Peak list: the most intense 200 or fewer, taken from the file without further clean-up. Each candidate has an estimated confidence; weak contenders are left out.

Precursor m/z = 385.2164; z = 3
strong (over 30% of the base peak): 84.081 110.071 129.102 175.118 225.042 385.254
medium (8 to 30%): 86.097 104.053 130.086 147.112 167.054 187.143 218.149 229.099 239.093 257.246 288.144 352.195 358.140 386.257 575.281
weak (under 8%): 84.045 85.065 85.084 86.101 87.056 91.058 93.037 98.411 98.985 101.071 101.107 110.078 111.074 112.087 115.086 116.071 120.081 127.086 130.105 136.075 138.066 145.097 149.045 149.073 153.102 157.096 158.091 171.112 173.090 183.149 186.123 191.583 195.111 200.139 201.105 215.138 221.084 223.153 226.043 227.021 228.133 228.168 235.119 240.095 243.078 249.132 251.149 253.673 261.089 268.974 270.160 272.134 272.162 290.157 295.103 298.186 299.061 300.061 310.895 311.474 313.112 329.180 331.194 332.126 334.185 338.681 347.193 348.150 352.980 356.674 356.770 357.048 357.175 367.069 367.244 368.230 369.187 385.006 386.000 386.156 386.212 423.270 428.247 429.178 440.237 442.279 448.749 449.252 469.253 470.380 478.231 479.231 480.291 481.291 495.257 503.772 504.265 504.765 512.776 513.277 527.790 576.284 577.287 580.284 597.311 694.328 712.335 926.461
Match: VKTLHPMEAK - 0.99
Elemental formula: C51H88N14O14S
Precursor mass error: -4.5 ppm
Share of listed intensity explained: 50%
Backbone bonds with an ion: 8 of 9
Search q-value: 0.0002
Taxon: Nitrospira moscoviensis
Neutral mass: 1152.627 Da
Order not fixed by the main ion series: T3-L4
Ions assigned: 84.05 [immonium E-H2O], 84.08 [immonium K-NH3], 85.08 [immonium K-NH3 M+1], 86.10 [immonium L/I], 101.11 [immonium K], 104.05 [immonium M], 110.07 [immonium H], 111.07 [immonium H M+1], 129.10 [y1-H2O], 130.09 [y1-NH3], 130.11 [y1-H2O M+1], 147.11 [y1], 200.14 [y2-H2O], 218.15 [y2], 228.17 [b2], 288.14 [y5²⁺], 329.18 [y3-H2O], 332.13 [internal-MEA], 347.19 [y3], 352.20 [y9³⁺], 356.67 [y6²⁺], 357.18 [y6²⁺ M+1], 358.14 [internal-PME], 429.18 [internal-PMEA], 478.23 [y4], 479.23 [y4 M+1], 480.29 [internal-KTLH], 481.29 [internal-KTLH M+1], 495.26 [b9-H2O²⁺], 504.27 [b9²⁺], 504.77 [b9²⁺ M+1], 527.79 [y9²⁺], 575.28 [y5], 576.28 [y5 M+1], 577.29 [y5 M+2], 694.33 [y6-H2O], 712.34 [y6], 926.46 [y8]

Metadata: The sample is from Nitrospira moscoviensis. Conditions of this sample: run type: fraction series; strain: M-1; genome: NZ_CP011801.1; material: cells; medium: NOB mineral salts medium with nitrite; setting: membrane bioreactor, steady state; extract: soluble protein fraction, high pH reversed-phase fractionated; fraction: high pH fraction 3. Enzymatic digestion was performed using trypsin. For these measurements the instrument was Q Exactive.